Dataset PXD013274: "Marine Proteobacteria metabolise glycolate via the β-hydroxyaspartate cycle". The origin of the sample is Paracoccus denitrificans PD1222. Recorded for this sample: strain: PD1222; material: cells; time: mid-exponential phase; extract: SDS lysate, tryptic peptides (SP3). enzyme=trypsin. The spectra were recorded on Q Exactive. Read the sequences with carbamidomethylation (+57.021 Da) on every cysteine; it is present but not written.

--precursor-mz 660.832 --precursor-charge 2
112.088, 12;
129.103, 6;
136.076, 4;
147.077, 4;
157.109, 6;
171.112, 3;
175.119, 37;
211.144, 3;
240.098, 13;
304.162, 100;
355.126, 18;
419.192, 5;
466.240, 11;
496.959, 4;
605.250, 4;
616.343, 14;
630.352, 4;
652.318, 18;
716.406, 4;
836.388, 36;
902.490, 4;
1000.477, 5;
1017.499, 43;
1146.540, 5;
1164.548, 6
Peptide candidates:
1. RIVFAEGEDER [0.80]
2. RLVFAEGEDER [0.20]
Measured neutral mass: 1319.649 Da
Annotated peaks for the first candidate:
imm R-NH3	112.088
y1-H2O	157.109
y1	175.119
y2	304.162
y3	419.192
y5	605.250
precursor-NH3^2	652.318
b6	716.406
b8	902.490
b9-NH3	1000.477
b9	1017.499
b10	1146.540
y10	1164.548